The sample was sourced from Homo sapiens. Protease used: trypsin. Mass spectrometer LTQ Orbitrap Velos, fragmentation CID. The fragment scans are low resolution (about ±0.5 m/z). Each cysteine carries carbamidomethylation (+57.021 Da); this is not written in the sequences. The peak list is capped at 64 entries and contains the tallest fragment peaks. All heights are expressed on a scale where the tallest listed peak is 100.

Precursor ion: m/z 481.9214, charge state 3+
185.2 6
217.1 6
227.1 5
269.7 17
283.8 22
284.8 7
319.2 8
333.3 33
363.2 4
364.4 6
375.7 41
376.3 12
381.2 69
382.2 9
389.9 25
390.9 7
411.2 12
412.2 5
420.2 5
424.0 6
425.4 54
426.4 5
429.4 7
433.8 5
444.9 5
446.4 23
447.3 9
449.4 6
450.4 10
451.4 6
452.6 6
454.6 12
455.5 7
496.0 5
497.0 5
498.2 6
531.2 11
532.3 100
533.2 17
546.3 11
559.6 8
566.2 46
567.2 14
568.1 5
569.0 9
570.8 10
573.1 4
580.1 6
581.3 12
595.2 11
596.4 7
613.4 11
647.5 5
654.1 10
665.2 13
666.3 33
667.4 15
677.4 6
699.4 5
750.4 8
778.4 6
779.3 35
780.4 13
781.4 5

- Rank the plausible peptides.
  - HYQHVLAVDPEK(+8.01) (99%)

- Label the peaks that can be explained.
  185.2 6 ?
217.1 6 ?
227.1 5 ?
269.7 17 ?
283.8 22 b4++ or b7+++
284.8 7 ?
319.2 8 ?
333.3 33 ?
363.2 4 y3-H2O
364.4 6 ?
375.7 41 ?
376.3 12 ?
381.2 69 y3
382.2 9 y3 M+1
389.9 25 b6++
390.9 7 ?
411.2 12 ?
412.2 5 ?
420.2 5 ?
424.0 6 ?
425.4 54 b7++
426.4 5 ?
429.4 7 ?
433.8 5 ?
444.9 5 ?
446.4 23 ?
447.3 9 ?
449.4 6 ?
450.4 10 ?
451.4 6 ?
452.6 6 ?
454.6 12 ?
455.5 7 ?
496.0 5 ?
497.0 5 ?
498.2 6 ?
531.2 11 ?
532.3 100 b9++
533.2 17 ?
546.3 11 ?
559.6 8 ?
566.2 46 b4
567.2 14 b4 M+1
568.1 5 ?
569.0 9 ?
570.8 10 ?
573.1 4 ?
580.1 6 ?
581.3 12 b10++
595.2 11 y5
596.4 7 ?
613.4 11 ?
647.5 5 ?
654.1 10 y11++
665.2 13 b5
666.3 33 y6
667.4 15 y6 M+1
677.4 6 ?
699.4 5 ?
750.4 8 ?
778.4 6 b6
779.3 35 y7
780.4 13 y7 M+1
781.4 5 ?

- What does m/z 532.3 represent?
  It is b9++ at m/z 532.3: the first 9 residues (HYQHVLAVD), charge 2+.

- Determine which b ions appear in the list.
  b4, b5, b6, b7, b9 and b10.

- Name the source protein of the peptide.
  Amyloid beta precursor like protein 2 (APLP2, Q06481), residues 510 to 521.

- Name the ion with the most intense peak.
  m/z 532.3 represents b9++, namely the first 9 residues (HYQHVLAVD), charge 2+.